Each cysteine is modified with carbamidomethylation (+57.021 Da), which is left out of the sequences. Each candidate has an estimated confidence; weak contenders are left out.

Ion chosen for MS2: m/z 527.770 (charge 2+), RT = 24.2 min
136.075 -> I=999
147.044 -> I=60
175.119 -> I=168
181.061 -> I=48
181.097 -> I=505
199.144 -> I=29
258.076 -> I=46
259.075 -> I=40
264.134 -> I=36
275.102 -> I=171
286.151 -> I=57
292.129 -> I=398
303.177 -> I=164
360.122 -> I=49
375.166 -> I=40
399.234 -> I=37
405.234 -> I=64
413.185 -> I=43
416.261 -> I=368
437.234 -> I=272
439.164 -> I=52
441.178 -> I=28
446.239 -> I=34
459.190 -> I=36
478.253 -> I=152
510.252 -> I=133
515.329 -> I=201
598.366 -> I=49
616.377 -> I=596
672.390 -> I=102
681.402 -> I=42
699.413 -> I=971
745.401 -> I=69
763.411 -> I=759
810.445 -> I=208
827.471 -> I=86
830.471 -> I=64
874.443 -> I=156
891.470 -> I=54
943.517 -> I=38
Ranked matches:
#1 YQM(ox)TVIQR: firm
Mods: oxidation on M3 | Theoretical neutral mass: 1053.5277 Da | Share of listed intensity explained: 77% | Bonds covered: 7 of 7 | Order not fixed by the main ion series: none
What each peak is: immonium Y (136.075), y1 (175.119), a2 (264.134), b2-NH3 (275.102), y2-NH3 (286.151), b2 (292.129), y2 (303.177), b3-CH4SO (375.166), y3-NH3 (399.234), y3 (416.261), y7-H2O²⁺ (437.234), b3 (439.164), y7²⁺ (446.239), y4 (515.329), y5-H2O (598.366), y5 (616.377), y6-CH4SO (699.413), y6-H2O (745.401), y6 (763.411), y7-CH4SO (827.471), y7-NH3 (874.443), y7 (891.470)

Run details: Sampled organism(s): Flavobacterium johnsoniae UW101. Experimental condition: strain: UW101; extract: SDS-PAGE gel bands, trypsin digest. Protease used: trypsin. Instrument: Orbitrap Fusion Lumos.